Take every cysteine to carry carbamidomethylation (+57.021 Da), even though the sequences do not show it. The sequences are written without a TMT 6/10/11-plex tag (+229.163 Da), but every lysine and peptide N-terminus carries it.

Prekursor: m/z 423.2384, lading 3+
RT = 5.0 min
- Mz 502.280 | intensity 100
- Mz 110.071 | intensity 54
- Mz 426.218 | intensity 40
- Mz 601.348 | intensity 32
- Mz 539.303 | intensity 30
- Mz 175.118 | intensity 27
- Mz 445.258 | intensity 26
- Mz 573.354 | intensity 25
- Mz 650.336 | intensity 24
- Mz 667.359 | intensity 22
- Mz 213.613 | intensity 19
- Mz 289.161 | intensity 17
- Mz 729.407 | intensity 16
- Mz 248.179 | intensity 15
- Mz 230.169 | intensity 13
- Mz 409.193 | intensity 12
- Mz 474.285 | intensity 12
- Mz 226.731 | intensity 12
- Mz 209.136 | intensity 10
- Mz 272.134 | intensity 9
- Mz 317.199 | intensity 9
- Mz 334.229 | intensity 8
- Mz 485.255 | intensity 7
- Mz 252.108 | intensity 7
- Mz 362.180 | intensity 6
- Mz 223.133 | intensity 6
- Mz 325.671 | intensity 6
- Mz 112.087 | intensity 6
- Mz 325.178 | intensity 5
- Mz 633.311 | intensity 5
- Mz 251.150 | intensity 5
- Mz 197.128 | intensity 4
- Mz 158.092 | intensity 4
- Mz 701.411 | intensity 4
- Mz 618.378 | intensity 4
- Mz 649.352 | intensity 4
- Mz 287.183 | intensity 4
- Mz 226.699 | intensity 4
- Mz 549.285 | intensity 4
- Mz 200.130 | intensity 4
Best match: SQGVQIHNR (99%)
Modifications: only the fixed ones
Chemical formula: C50[13C]4H91N18[15N]O16
Intensity explained: 85%
Backbone bonds with an ion: 8 of 8
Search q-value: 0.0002
Organism: Arabidopsis thaliana
Neutral mass: 1266.693 Da
Stretches of unproven order: none
Annotated peaks:
| m/z | ion |
|---|---|
| 110.071 | H immonium |
| 112.087 | R-NH3 immonium |
| 158.092 | y1-NH3 |
| 175.118 | y1 |
| 213.613 | y3^2+ |
| 230.169 | whole tag |
| 251.150 | int IH |
| 252.108 | int HN |
| 272.134 | y2-NH3 |
| 289.161 | y2 |
| 317.199 | b1 |
| 325.671 | y5-NH3^2+ |
| 409.193 | y3-NH3 |
| 426.218 | y3 |
| 445.258 | b2 |
| 474.285 | a3 |
| 485.255 | b3-NH3 |
| 502.280 | b3 |
| 539.303 | y4 |
| 573.354 | a4 |
| 601.348 | b4 |
| 650.336 | y5-NH3 |
| 667.359 | y5 |
| 701.411 | a5 |
| 729.407 | b5 |

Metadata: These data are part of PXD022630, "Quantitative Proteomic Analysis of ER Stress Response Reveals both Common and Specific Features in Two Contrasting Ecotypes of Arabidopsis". The sample analysed here came from Arabidopsis thaliana. The sample: material: whole seedlings. enzyme=trypsin. Fragmentation was carried out by HCD, with Q Exactive as the instrument.